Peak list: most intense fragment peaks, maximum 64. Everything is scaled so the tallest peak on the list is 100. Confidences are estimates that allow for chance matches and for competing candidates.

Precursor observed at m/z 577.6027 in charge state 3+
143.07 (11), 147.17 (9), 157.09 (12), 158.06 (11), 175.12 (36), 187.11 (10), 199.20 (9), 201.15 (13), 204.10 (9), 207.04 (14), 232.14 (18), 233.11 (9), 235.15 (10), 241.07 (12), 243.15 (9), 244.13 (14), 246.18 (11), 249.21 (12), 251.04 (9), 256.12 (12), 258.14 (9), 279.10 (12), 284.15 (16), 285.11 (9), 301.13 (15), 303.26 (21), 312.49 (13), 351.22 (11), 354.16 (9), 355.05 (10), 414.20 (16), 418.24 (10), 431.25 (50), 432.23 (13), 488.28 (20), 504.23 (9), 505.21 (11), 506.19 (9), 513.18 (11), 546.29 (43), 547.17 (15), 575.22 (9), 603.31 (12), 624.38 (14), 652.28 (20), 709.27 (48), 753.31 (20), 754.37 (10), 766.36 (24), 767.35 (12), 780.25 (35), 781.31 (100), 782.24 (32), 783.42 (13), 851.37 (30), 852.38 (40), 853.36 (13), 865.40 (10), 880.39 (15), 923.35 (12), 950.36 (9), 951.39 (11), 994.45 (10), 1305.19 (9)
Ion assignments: y1 (175.12); y2 (246.18); y3 (303.26); y4 (431.25); y5 (546.29); y6 (709.27); y7 (780.25); y8 (851.37); y9 (950.36); b2 (258.14); b3 (418.24); b4 (505.21); b5 (652.28); b6 (781.31); b7 (880.39); b8 (951.39); y1-18 (157.09); y4-17 (414.20); b2-17 (241.07); a6 (753.31); y4+i (432.23); y5+i (547.17); b6+i (782.24)
Leading candidate: TRC[Carbamidomethyl]SFEVAAYDQGAR, probability 0.99
Calculated monoisotopic mass: 1729.7842 Da; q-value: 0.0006; Protein: Ornithine carbamoyltransferase (argI, Q8XCB8)

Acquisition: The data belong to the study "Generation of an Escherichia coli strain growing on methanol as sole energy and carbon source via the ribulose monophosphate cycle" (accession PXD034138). Organism(s): Escherichia coli. The study compares the proteome of an ancestral methanol-dependent Escherichia coli strain (BW25113 ΔfrmA ΔtpiA expressing mdh, hps and phi) grown on methanol plus pyruvate with that of an evolved synthetic methylotroph grown on methanol alone. Five biological replicate cultures per strain were harvested at mid-exponential phase and analysed by label-free proteomics. Experimental condition: material: cells. Digest: trypsin. Instrument for these spectra: Orbitrap Fusion Lumos. The fragment scans are low resolution (about ±0.5 m/z).